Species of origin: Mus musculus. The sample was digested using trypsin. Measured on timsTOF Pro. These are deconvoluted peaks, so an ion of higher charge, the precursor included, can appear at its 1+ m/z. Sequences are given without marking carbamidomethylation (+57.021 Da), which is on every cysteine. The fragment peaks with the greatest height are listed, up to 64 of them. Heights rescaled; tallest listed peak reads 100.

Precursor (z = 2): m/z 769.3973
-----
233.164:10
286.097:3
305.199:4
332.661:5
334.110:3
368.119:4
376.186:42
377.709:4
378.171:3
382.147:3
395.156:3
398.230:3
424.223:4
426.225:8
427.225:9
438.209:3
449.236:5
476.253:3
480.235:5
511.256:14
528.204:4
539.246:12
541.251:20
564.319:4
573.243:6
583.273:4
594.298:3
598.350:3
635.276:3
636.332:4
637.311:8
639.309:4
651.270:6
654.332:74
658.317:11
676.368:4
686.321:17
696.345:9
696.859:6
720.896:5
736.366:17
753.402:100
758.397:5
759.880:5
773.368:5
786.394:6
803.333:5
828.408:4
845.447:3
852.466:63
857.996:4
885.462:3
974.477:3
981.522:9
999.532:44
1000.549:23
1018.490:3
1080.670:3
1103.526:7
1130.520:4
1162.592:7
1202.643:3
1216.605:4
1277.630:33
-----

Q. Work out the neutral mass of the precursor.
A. Take the m/z, subtract 1.00728, multiply what remains by 2, and you get 1536.780 Da.

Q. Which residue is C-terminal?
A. Arginine, symbol R.

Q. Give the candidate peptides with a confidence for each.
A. FIDYFVVIDHNR (confident, 99%)

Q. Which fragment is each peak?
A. {"426.225": "y3", "541.251": "y4", "654.332": "y5", "753.402": "y6", "852.466": "y7", "999.532": "y8", "1162.592": "y9", "1277.630": "y10", "639.309": "y10^2", "376.186": "b3", "539.246": "b4", "686.321": "b5", "636.332": "y5-H2O", "637.311": "y5-NH3", "736.366": "y6-NH3", "981.522": "y8-H2O", "233.164": "a2", "511.256": "a4"}

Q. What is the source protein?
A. A disintegrin and metallopeptidase domain 34 (Adam34, A2RSG8), residues 208 to 219.